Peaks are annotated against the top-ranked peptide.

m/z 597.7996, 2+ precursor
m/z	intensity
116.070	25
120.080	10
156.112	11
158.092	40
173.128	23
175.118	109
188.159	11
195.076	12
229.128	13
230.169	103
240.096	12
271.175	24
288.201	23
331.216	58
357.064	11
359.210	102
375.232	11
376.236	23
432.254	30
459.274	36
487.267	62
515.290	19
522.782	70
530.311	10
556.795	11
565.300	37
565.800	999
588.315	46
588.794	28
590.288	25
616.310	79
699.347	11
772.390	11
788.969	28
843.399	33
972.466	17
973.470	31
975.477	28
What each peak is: y1 175.118, y2 288.201, y3 375.232, y4 432.254, b1 359.210, b2 487.267, b3 616.310, y1-NH3 158.092, y2-NH3 271.175, y5-CH4SO 515.290, y7-CH4SO 772.390, b4-CH4SO 699.347, b6-CH4SO 843.399, a1 331.216, a2 459.274, a3 588.315, p-CH4SO++ 565.800, p-H2O++ 588.794, tag ion 230.169
Candidates:
* (+229.16)-EQEM(+15.99)GSLR, 0.99
Modifications: a TMT 6/10/11-plex tag on the N-terminus and oxidation on M4
Elemental formula: C45[13C]4H84N13[15N]O18S
Precursor error: -5.6 ppm
Explained intensity: 82%
Cleavages seen: 7 of 7
Neutral mass: 1193.585 Da
Residues the ladder does not order: none

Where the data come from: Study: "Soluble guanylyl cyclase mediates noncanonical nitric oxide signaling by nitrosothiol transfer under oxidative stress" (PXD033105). The study's record names Mus musculus and Rattus norvegicus. enzyme=trypsin. Acquisition instrument: Q Exactive HF.